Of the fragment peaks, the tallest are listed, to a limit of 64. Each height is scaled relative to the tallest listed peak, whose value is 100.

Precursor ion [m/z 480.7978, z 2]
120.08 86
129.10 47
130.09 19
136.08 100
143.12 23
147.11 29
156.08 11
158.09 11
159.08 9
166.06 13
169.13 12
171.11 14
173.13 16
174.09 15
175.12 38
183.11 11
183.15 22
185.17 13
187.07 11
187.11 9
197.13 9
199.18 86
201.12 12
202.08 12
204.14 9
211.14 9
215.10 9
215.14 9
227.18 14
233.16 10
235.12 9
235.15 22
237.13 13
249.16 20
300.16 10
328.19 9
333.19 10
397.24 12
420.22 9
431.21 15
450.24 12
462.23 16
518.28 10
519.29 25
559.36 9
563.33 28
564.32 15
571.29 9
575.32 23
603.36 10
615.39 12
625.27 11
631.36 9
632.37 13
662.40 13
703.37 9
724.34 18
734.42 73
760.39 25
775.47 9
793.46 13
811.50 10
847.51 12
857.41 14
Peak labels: y1 +K (147.11), y5 (564.32), y7 +GL (734.42), y8 +I (847.51), b2 +LI (227.18), y1-H2O (129.10), y1-NH3 (130.09), a2 (199.18), imm F (120.08)
Sequences that fit:
1) LIGLGFNVK, probability 0.99
Elemental formula: C46H77N11O11 | Precursor error: +0.7 ppm | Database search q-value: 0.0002 | Precursor neutral mass: 959.581 Da

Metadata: Sample conditions: organism: Metallosphaera javensis; material: whole cells; treatment: none (host monoculture). The proteins were cleaved with trypsin. Peptides were fragmented with HCD and the spectra were recorded on Orbitrap Exploris 480.